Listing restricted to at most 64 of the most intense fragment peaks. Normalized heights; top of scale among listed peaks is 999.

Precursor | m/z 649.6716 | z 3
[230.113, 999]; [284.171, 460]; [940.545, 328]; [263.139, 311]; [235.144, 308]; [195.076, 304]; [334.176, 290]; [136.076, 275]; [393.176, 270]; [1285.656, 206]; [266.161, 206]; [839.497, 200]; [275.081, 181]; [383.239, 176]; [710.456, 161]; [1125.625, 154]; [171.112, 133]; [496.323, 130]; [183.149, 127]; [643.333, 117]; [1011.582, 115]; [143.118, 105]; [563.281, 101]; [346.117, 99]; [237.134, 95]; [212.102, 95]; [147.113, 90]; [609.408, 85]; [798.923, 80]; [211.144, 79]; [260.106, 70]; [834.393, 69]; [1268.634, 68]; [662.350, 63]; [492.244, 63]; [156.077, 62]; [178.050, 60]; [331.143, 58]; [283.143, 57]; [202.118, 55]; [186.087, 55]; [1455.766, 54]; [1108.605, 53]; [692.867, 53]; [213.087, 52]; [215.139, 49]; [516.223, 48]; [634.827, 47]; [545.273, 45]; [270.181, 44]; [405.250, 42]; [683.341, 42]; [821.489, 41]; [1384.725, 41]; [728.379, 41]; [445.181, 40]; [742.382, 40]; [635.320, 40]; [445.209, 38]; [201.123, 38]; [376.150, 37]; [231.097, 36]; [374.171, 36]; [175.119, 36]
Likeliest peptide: TQYVAVC[Carbamidomethyl]NATETLLVHK, 0.99
Modified residues: carbamidomethylation on C7
Chemical formula: C85H139N23O27S
Theoretical neutral mass: 1945.9931 Da
Explained intensity: 84%
Backbone bonds with an ion: 15 of 16
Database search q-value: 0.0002
Protein: Gamma-glutamyl phosphate reductase (proA, A3DC22)
Taxon: Acetivibrio thermocellus
Peak assignments:
y(1): 147.113
y(2): 284.171
y(3): 383.239
y(4): 496.323
y(5): 609.408
y(6): 710.456
y(7): 839.497
y(8): 940.545
y(9): 1011.582
y(10): 1125.625
y(11): 1285.656
y(11)(2+): 643.333
y(12): 1384.725
y(12)(2+): 692.867
y(13): 1455.766
y(13)(2+): 728.379
b(2): 230.113
b(3): 393.176
b(4): 492.244
b(5): 563.281
b(6): 662.350
y(2)-H2O: 266.161
y(7)-H2O: 821.489
y(10)-NH3: 1108.605
y(11)-NH3: 1268.634
b(2)-H2O: 212.102
b(2)-NH3: 213.087
b(3)-NH3: 376.150
b(5)-H2O: 545.273
a(2): 202.118
internal VA-CO: 143.118
internal VA: 171.112
internal NA: 186.087
internal TL: 215.139
internal TE: 231.097
internal YV-CO: 235.144
internal VH: 237.134
internal VC[Carbamidomethyl]: 260.106
internal YV: 263.139
internal VAV: 270.181
internal C[Carbamidomethyl]N: 275.081
internal AVC[Carbamidomethyl]: 331.143
internal YVA: 334.176
internal C[Carbamidomethyl]NA: 346.117
immonium Y: 136.076

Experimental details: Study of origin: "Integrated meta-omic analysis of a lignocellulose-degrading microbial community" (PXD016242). Protease used: trypsin. How were the spectra acquired? On Q Exactive, using HCD.